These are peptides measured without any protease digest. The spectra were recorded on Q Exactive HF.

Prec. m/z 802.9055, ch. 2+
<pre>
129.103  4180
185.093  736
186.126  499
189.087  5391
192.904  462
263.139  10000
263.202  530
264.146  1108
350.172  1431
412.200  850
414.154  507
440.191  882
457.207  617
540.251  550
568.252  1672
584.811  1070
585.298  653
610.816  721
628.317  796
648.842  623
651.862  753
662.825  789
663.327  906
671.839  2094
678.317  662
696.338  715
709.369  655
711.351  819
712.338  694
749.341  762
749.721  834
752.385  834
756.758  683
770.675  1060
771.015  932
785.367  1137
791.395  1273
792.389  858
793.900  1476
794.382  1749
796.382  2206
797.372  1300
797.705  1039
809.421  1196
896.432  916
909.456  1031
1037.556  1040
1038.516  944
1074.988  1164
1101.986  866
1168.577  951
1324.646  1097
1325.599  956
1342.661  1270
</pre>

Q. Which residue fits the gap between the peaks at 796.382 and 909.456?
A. The spacing of 113.074 matches leucine or isoleucine (L/I), whose residue mass is 113.084.

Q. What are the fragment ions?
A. y2 +PF at 263.139, y3 +S at 350.172, y8 at 796.382, y9 +I at 909.456, y10 +K at 1037.556, y14 2+ at 752.385, b2 +TS at 189.087, b4 +NH at 440.191, b5 +Q at 568.252, b6 +K at 696.338, b7 +I at 809.421, b11 2+ at 584.811, b12 2+ +S at 628.317, b13 +S at 1342.661, b13 2+ at 671.839, b7-NH3 at 792.389, b13-H2O at 1324.646, b13-H2O 2+ at 662.825, b13-NH3 2+ at 663.327, b14-H2O 2+ at 711.351, a5 at 540.251, precursor-H2O 2+ at 793.900, precursor-NH3 2+ at 794.382, int(SP) at 185.093

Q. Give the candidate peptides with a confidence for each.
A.
1. TSNHQKISSGKSSPF, probability 0.99

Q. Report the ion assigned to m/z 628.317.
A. The peak at m/z 628.317 is assigned to b12 2+, which represents the first 12 residues (TSNHQKISSGKS), charge 2+.

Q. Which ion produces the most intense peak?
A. The ion y2 accounts for m/z 263.139: the last 2 residues (PF), charge 1+.